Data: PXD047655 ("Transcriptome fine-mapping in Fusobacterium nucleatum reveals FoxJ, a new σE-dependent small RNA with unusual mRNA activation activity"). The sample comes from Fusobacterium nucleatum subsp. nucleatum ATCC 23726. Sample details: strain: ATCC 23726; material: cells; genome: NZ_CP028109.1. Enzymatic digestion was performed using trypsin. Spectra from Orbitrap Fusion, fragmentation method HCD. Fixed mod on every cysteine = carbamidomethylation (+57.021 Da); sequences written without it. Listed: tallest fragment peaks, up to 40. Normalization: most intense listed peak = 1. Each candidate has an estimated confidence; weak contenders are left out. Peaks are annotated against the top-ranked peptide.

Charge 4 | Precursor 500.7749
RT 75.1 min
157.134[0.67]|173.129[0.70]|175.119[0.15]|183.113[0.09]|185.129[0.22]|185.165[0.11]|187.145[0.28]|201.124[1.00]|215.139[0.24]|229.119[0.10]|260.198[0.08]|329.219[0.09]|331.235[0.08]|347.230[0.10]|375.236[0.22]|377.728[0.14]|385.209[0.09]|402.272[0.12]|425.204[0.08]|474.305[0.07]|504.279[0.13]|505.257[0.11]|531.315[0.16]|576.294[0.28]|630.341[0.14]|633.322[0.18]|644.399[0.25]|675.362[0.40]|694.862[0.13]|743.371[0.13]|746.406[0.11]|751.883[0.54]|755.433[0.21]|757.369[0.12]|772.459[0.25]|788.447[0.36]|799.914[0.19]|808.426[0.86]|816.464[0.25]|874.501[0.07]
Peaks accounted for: 157.134 = a2, 175.119 = y1, 185.129 = b2, 375.236 = y3, 504.279 = y4, 630.341 = y10++, 633.322 = y5, 694.862 = y11++, 743.371 = y12-NH3++, 746.406 = y6, 751.883 = y12++, 799.914 = y13-NH3++, 808.426 = y13++, 874.501 = y7
Proposed sequence: ALSILNENRDKLEEVTR
Probability correct: 0.99
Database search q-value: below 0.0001 | Source protein: ATP-dependent zinc metalloprotease FtsH (hflB, D5RDE4) | Species: Fusobacterium nucleatum | Residues whose order the peaks leave open: A1-L2, S3-I4, N8-D10, V15-T16
Probably mixed in: DIQLEAAIK, charge 2, m/z 500.79; its peaks: 229.119 = b2, 260.198 = y2, 331.235 = y3, 402.272 = y4, 531.315 = y5, 644.399 = y6, 772.459 = y7